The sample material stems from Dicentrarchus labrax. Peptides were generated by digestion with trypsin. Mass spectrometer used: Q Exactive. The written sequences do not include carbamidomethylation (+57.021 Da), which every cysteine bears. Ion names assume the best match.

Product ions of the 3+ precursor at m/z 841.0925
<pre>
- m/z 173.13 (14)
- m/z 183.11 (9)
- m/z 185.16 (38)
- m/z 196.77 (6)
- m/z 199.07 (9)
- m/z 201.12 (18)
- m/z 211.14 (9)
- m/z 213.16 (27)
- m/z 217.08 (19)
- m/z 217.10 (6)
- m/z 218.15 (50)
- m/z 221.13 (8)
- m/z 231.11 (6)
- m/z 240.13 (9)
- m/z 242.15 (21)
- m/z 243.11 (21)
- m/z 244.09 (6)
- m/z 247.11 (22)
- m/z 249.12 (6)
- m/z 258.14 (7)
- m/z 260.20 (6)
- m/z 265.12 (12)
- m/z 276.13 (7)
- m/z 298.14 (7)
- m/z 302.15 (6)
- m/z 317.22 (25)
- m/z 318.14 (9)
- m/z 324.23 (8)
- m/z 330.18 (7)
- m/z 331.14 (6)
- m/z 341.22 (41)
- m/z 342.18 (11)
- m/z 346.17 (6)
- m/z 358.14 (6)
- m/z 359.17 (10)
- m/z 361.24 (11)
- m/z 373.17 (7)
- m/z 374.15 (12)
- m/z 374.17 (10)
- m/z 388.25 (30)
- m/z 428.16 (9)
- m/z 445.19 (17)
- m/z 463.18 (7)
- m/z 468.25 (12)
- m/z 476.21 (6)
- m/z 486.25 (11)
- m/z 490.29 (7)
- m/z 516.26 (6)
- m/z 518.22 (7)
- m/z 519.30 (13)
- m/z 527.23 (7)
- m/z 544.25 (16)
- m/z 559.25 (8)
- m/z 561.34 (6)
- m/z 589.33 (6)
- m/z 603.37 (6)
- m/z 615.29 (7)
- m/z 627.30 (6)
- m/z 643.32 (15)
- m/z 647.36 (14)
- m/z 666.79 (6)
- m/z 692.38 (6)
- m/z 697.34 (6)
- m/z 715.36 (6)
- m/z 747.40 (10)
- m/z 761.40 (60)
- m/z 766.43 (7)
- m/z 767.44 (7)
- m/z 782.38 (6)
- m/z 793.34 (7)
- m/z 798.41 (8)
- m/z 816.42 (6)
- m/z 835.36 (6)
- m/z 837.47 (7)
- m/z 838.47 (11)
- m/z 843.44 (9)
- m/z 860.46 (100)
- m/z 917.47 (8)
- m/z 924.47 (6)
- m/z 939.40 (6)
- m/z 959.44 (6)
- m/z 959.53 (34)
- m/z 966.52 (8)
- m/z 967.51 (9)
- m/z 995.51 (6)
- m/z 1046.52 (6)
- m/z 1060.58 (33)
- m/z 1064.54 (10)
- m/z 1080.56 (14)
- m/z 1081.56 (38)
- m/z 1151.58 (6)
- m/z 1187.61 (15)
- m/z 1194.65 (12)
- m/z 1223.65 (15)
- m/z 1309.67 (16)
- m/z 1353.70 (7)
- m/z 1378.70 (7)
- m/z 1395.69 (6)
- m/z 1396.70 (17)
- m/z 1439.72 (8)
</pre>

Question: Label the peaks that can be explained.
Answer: 218.15 y2, 317.22 y3, 388.25 y4, 519.30 y5, 647.36 y6, 761.40 y7, 860.46 y8, 959.53 y9, 1060.58 y10, 1223.65 y11, 1439.72 y13, 213.16 b2, 341.22 b3, 589.33 b5, 747.40 b7, 201.12 y2-NH3, 843.44 y8-NH3, 816.42 b8-H2O, 917.47 b9-H2O, 1064.54 b10-H2O, 1151.58 b11-H2O, 185.16 a2, 561.34 a5, 199.07 int(SE-H2O), 217.08 int(SE), 221.13 int(FT-CO), 231.11 int(FT-H2O), 242.15 int(LQ), 243.11 int(NQ), 247.11 int(YT-H2O), 249.12 int(FT), 265.12 int(YT), 276.13 int(QF), 302.15 int(MAV), 331.14 int(QMA), 342.18 int(VNQ), 374.15 int(NQM), 445.19 int(NQMA)

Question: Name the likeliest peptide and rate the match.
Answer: VLQFTGTSTFSEYTVVNQMAVAK (prob. 0.99)
Probably co-isolated: LGLSDINEAYIETLK [z=2] - 260.20 y2, 361.24 y3, 486.25 b5, 490.29 y4, 603.37 y5, 766.43 y6, 837.47 y7, 966.52 y8, 1080.56 y9, 1395.69 y12